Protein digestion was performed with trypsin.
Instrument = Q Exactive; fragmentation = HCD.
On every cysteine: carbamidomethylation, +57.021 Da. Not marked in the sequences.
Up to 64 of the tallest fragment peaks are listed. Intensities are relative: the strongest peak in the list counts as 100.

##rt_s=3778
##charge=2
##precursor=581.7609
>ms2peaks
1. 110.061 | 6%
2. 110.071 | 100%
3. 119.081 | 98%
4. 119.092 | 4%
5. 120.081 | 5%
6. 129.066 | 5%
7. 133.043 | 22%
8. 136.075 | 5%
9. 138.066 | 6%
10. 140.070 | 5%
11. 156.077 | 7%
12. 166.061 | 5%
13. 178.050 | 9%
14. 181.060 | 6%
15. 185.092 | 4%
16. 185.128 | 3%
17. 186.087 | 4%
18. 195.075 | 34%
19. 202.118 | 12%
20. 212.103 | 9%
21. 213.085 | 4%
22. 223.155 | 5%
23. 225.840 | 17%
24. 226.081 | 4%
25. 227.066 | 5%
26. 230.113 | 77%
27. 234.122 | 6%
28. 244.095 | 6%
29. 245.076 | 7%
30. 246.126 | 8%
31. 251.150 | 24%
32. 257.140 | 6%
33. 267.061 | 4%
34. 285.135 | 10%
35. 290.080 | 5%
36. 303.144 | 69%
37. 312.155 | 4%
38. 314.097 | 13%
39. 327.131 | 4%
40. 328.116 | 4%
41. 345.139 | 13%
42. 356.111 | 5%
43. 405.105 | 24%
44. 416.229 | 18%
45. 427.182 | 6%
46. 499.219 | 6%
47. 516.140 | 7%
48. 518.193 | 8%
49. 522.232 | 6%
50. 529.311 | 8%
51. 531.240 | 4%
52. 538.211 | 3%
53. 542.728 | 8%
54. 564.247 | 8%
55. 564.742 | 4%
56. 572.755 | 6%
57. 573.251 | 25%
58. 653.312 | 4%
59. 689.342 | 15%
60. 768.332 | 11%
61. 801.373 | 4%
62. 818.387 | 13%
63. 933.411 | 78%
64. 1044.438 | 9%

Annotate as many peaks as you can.
y2 at 303.144; y3 at 416.229; y4 at 529.311; y5 at 689.342; y6 at 818.387; y7 at 933.411; y8++ at 531.240; b2 at 230.113; b3 at 345.139; b8++ at 499.219; y2-H2O at 285.135; y8-NH3 at 1044.438; y8-H2O++ at 522.232; b2-H2O at 212.103; b2-NH3 at 213.085; b3-H2O at 327.131; b3-NH3 at 328.116; a2 at 202.118; prec-H2O++ at 572.755; prec-NH3++ at 573.251; LH-CO internal at 223.155; DE-H2O internal at 227.066; QD internal at 244.095; DE internal at 245.076; LH internal at 251.150; EC internal at 290.080; DEC internal at 405.105; DECI internal at 518.193; immonium H at 110.071; immonium F at 120.081; immonium C(cam) at 133.043

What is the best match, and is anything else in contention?
TQDECILHF, 99%

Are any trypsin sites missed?
None.

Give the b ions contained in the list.
b2, b3 and b8.

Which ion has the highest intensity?
The ion immonium H gives the peak at m/z 110.071; it corresponds to the immonium ion of histidine.

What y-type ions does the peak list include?
y2, y3, y4, y5, y6, y7 and y8.